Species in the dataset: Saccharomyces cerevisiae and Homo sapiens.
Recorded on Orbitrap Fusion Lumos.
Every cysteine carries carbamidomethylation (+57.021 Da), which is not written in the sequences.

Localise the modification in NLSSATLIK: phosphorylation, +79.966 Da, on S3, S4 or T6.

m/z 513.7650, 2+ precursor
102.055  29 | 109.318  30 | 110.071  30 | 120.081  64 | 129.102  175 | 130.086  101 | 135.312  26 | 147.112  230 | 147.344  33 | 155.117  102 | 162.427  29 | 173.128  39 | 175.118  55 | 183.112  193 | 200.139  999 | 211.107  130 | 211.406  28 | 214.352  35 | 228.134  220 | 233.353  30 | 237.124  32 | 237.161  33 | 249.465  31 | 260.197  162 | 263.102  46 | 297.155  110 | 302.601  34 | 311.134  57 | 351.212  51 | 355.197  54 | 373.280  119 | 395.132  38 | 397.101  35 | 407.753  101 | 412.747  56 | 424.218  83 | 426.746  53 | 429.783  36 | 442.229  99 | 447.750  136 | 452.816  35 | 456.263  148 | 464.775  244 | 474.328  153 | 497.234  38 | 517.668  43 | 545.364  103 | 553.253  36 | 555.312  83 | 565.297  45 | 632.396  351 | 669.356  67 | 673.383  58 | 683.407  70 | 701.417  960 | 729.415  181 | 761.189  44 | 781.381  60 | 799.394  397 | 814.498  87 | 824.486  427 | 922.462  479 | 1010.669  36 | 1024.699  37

Site = S3; peptide = NLS(+79.97)SATLIK. Compatible with b3 at 395.132 and y6 at 632.396: S3. Not compatible: S4. The evidence from y4 at 474.328, y5 at 545.364 and y6 at 632.396 fits S3 and not T6.

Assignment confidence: confident, 99%
Annotation: y1 147.112, y2 260.197, y3 373.280, y4 474.328, y5 545.364, y6 632.396, y7 799.394, b2 228.134, b3 395.132, y1-H2O 129.102, y1-NH3 130.086, y7-H3PO4 701.417, y7-H2O 781.381, y7-H3PO4++ 351.212, y8-H3PO4 814.498, y8-H3PO4++ 407.753, b2-NH3 211.107, b3-H3PO4 297.155, b7-H3PO4 669.356, a2 200.139, precursor-H3PO4++ 464.775